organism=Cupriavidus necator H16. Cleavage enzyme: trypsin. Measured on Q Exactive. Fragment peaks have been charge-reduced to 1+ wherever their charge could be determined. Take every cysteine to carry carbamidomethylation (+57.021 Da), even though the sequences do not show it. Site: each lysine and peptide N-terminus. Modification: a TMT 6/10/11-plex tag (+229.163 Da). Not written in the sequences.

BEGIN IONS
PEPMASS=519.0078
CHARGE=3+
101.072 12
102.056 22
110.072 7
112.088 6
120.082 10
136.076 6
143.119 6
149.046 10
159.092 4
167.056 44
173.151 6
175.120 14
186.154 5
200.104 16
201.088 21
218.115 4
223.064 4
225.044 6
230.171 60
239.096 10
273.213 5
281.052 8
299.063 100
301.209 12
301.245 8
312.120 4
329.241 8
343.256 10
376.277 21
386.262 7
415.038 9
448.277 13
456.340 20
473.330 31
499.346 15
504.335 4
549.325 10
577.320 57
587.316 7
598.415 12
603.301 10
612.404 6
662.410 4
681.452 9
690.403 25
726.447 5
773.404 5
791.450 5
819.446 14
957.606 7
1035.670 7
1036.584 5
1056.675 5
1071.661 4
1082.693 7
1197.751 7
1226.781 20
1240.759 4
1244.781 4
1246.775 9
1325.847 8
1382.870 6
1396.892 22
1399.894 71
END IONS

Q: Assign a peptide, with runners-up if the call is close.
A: VGLVTLNRPK - 0.99

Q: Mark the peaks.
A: 376.277 -> y1, 473.330 -> y2, 957.606 -> y6, 1056.675 -> y7, 1226.781 -> y9, 329.241 -> b1, 386.262 -> b2, 499.346 -> b3, 598.415 -> b4, 1082.693 -> b8, 612.404 -> y3-17, 726.447 -> y4-17, 681.452 -> b5-18, 301.245 -> a1, 112.088 -> imm(R-17), 230.171 -> whole tag

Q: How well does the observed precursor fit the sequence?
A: The error is -0.5 ppm, given a calculated m/z of 519.0080.

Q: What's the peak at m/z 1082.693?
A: m/z 1082.693 represents b8, namely the first 8 residues (VGLVTLNR), charge 1+.

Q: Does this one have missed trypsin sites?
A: No missed cleavages.